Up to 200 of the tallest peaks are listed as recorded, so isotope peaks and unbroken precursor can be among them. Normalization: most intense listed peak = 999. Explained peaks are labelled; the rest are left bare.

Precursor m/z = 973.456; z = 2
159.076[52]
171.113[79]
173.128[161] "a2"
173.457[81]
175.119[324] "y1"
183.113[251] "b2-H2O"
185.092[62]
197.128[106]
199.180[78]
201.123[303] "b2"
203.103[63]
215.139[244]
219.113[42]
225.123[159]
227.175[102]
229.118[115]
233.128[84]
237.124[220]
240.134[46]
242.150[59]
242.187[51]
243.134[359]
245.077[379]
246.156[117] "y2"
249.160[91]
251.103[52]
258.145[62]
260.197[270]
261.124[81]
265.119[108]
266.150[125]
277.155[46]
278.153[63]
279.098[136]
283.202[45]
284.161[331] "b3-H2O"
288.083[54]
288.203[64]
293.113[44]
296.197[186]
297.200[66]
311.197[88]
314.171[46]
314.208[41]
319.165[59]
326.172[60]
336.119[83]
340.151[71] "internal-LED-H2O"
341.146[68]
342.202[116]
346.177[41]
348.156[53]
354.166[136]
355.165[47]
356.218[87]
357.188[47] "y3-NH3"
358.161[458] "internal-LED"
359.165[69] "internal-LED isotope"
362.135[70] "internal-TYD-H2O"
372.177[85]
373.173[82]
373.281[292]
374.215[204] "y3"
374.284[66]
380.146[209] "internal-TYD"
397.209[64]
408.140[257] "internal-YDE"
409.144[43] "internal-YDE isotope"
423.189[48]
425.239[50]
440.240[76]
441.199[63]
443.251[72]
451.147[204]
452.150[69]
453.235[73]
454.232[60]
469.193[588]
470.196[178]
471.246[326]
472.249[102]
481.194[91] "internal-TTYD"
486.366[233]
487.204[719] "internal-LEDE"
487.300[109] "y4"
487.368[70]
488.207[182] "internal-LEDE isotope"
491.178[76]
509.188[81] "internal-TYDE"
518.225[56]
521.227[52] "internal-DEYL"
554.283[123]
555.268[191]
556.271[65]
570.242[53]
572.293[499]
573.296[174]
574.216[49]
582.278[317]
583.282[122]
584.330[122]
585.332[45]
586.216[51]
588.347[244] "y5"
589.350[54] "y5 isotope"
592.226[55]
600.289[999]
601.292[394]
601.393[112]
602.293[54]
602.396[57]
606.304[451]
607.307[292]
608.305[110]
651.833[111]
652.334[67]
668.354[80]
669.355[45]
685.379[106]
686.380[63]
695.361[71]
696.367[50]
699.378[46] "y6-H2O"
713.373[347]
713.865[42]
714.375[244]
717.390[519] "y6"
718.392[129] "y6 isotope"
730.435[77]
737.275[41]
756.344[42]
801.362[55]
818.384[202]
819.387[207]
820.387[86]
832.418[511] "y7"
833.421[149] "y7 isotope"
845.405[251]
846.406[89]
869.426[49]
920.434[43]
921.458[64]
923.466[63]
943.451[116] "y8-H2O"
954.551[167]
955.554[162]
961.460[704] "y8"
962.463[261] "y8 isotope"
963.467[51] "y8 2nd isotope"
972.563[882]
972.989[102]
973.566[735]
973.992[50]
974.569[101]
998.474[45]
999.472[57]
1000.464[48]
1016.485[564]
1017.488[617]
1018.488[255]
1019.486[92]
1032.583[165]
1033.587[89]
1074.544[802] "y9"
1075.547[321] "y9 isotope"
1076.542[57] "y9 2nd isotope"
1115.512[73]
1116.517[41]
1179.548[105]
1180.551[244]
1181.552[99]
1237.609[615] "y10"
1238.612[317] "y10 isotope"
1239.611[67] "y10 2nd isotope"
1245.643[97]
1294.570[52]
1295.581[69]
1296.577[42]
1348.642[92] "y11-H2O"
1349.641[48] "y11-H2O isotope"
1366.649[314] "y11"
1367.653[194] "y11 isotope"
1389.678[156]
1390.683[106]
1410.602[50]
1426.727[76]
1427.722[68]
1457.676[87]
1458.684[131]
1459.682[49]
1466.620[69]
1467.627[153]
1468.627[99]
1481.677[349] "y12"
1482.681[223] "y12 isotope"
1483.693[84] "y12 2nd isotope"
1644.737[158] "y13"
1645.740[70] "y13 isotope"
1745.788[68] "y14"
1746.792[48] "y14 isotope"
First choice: VTTYDEYLEDETIQAR [99%]
Calculated monoisotopic mass: 1944.8953 Da
Share of listed intensity explained: 34%
Bonds covered: 14 of 15
Taxon: Fusobacterium nucleatum
Precursor neutral mass: 1944.897 Da
Order not shown by the fragments: V1-T2
Likely interfering peptide: ISIYGDDYPTPDGTC[Carbamidomethyl]IR [z=2] - y2 288.203, b3 314.208, y5 606.304, y7 818.384, y9 1016.485, y10 1179.548, y11 1294.570, y13 1466.620

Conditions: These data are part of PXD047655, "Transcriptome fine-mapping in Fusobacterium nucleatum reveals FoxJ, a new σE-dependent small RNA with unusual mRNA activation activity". Sample source (organism): Fusobacterium nucleatum subsp. nucleatum ATCC 23726. Sample conditions: strain: ATCC 23726; material: cells; genome: NZ_CP028109.1. The sample was digested using trypsin. The measurements used Orbitrap Fusion as the mass spectrometer and HCD for fragmentation.